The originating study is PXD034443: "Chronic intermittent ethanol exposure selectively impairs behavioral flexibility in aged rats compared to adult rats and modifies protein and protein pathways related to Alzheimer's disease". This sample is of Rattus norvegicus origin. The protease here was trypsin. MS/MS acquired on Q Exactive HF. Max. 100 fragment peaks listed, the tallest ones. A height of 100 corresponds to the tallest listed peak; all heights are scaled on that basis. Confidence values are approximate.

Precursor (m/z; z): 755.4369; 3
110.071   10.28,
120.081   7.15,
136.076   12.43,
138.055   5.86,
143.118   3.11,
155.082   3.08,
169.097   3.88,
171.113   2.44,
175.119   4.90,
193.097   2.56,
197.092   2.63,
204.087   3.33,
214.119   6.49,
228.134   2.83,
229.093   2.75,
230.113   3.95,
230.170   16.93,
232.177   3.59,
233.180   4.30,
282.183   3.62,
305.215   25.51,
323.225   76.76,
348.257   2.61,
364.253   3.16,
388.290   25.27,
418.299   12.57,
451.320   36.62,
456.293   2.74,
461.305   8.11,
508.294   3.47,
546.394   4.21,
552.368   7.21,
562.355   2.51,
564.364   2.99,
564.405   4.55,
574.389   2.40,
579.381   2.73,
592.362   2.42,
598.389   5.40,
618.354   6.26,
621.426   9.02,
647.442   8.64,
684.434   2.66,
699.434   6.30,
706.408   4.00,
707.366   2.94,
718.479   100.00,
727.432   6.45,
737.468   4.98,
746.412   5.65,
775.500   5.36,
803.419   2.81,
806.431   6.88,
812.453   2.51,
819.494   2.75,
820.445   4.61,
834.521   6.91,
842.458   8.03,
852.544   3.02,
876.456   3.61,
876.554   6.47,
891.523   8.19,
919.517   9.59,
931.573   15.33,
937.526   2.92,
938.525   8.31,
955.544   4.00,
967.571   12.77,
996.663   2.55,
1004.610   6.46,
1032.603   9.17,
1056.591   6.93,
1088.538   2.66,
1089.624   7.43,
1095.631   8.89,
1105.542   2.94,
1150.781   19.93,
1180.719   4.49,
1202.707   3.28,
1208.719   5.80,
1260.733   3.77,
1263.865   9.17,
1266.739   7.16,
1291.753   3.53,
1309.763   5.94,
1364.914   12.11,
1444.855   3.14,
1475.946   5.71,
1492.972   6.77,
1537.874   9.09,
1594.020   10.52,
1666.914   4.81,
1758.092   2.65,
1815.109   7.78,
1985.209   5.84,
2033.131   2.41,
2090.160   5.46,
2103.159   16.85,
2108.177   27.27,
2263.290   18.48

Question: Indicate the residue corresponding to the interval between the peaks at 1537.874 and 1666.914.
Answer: The gap amounts to 129.040; the matching residue is glutamate (E) at residue mass 129.043.

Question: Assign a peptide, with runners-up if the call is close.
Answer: [+304.2071]-K[+304.2071]DDQITLDEFK[+304.2071] (very high, 99%)

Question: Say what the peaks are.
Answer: immonium F = 120.081; cleaved tag = 305.215; y1 = 451.320; y2 = 598.389; y3 = 727.432; y4 = 842.458; b2 = 852.544; y5-18 = 937.526; y5-17 = 938.525; y5 = 955.544; b3 = 967.571; y6 = 1056.591; b4 = 1095.631; a5 = 1180.719; b5 = 1208.719; b6-18 = 1291.753; b6 = 1309.763; b8 = 1537.874; b9 = 1666.914

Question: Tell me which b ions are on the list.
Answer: b2, b3, b4, b5, b6, b8 and b9.

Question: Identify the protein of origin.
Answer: Visinin-like protein 1 (Vsnl1, P62762), residues 162 to 172.

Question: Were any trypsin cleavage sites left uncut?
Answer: No cut occurred after K1, so the count is 1.